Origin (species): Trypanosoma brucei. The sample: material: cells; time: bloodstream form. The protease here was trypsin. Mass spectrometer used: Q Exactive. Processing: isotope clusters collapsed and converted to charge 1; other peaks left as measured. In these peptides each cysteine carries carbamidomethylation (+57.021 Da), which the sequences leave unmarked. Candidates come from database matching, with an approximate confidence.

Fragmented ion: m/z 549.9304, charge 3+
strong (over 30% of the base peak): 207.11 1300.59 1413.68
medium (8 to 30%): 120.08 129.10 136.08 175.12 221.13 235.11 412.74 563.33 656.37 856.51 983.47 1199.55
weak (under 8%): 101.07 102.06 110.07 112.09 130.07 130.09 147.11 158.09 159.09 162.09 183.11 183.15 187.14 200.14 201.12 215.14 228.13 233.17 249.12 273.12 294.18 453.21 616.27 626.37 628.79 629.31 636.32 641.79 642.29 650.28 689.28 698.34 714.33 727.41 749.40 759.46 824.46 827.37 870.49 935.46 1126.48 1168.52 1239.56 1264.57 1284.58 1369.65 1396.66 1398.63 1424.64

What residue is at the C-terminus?
R = arginine.

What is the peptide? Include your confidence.
SFITTDRNPYYDR
P(correct): 99%
Not ruled out: n/a

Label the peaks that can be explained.
112.09: immonium R-NH3; 120.08: immonium F; 136.08: immonium Y; 158.09: y1-NH3; 175.12: y1; 187.14: int. IT-CO; 207.11: a2; 215.14: int. IT; 235.11: b2; 273.12: y2-NH3; 453.21: y3; 616.27: y4; 641.79: y10-H2O++; 642.29: y10-NH3++; 698.34: y11-H2O++; 827.37: y6; 935.46: b8; 983.47: y7; 1199.55: y9; 1300.59: y10; 1396.66: y11-NH3; 1413.68: y11

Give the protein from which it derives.
leucine--tRNA ligase (Tb11.02.1210, Q386D9), residues 193 to 205.

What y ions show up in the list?
y1, y3, y4, y6, y7, y9, y10 and y11.